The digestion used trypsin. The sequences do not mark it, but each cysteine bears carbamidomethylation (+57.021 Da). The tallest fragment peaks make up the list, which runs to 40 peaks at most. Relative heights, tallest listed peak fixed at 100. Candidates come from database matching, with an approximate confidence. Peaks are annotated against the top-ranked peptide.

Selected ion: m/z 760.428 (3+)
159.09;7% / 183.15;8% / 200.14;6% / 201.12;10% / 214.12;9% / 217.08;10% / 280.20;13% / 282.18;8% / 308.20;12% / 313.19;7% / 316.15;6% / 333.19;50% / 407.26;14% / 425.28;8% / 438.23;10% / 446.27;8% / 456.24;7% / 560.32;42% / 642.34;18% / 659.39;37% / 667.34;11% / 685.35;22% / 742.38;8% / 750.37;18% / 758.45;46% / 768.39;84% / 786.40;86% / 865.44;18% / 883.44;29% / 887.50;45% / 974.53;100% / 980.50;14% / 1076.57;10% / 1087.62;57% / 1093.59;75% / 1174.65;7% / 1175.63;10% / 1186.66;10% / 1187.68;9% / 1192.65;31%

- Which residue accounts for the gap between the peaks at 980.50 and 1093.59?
  The distance between the peaks is 113.09, which fits the residue mass of leucine or isoleucine (L/I), 113.08.

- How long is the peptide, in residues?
  Length: 21 residues.

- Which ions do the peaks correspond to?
  333.19 y2 +WK; 446.27 y3 +I; 560.32 y4 +N; 659.39 y5 +V; 758.45 y6 +V; 887.50 y7 +E; 974.53 y8 +S; 1087.62 y9 +L; 456.24 b5; 685.35 b7 +TQ; 786.40 b8 +T; 883.44 b9 +P; 980.50 b10 +P; 1093.59 b11 +L; 1192.65 b12 +V; 438.23 b5-18; 667.34 b7-18; 768.39 b8-18; 865.44 b9-18; 1076.57 b11-17; 1174.65 b12-18; 1175.63 b12-17; 201.12 int. TV; 214.12 int. VN; 217.08 int. SE; 308.20 int. PPL; 313.19 int. VVN; 407.26 int. PPLV

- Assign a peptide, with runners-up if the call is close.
  1. TPGTVTQTPPLVLSEVVNIWK - 98%

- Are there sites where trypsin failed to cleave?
  Zero missed sites.

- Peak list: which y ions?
  y2, y3, y4, y5, y6, y7, y8 and y9.

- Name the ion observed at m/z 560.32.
  m/z 560.32 is labelled y4, which refers to the last 4 residues (NIWK), charge 1+.

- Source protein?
  carbonic anhydrase (cas4, D3UBZ4), residues 266 to 286.